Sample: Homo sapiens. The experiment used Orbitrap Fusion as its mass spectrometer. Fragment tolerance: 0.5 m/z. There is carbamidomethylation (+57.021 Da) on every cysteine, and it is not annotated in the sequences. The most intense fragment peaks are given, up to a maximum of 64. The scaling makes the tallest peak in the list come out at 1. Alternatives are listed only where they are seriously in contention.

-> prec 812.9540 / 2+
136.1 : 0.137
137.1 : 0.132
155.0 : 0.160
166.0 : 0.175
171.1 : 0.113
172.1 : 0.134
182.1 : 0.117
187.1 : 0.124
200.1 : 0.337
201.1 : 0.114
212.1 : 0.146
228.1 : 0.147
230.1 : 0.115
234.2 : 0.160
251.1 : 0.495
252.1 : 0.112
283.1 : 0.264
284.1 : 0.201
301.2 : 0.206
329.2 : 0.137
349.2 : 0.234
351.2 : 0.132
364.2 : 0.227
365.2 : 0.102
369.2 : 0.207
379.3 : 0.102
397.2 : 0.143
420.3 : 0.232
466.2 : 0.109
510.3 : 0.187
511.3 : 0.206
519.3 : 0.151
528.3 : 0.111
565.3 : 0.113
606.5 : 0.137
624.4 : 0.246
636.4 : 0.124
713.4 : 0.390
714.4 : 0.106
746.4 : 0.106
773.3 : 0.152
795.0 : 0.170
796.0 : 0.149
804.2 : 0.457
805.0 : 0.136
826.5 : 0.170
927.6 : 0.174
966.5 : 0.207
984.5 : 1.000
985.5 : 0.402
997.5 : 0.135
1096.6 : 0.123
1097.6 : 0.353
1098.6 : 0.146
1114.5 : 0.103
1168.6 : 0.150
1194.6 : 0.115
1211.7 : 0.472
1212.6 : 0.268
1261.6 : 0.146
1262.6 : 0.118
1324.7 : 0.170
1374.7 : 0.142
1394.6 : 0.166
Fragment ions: 155.0 y(1) +K(+8) | 212.1 y(2) +G | 349.2 y(3) +H | 420.3 y(4) +A | 519.3 y(5) +V | 713.4 y(7) +GH | 826.5 y(8) +I | 927.6 y(9) +T | 984.5 y(10) +G | 1097.6 y(11) +I | 1211.7 y(12) +N | 606.5 y(12)++ | 1324.7 y(13) +I | 200.1 b(2) +QA | 301.2 b(3) +T | 528.3 b(5) +IN | 966.5 y(10)-H2O | 1194.6 y(12)-NH3 | 182.1 b(2)-H2O | 283.1 b(3)-H2O | 397.2 b(4)-NH3 | 510.3 b(5)-H2O | 511.3 b(5)-NH3 | 624.4 b(6)-NH3 | 172.1 a(2) | 804.2 precursor-H2O++ | 714.4 y(7) M+1 | 985.5 y(10) M+1 | 1098.6 y(11) M+1 | 1212.6 y(12) M+1
Proposed sequence: QATINIGTIGHVAHGK(+8)
Posterior probability: 0.99
Modifications: a heavy SILAC label on K16
Calculated mass: 1623.8936 Da
Precursor error: -0.1 ppm
Measured neutral mass: 1623.893 Da
Order taken from the database: Q1-A2, G10-H11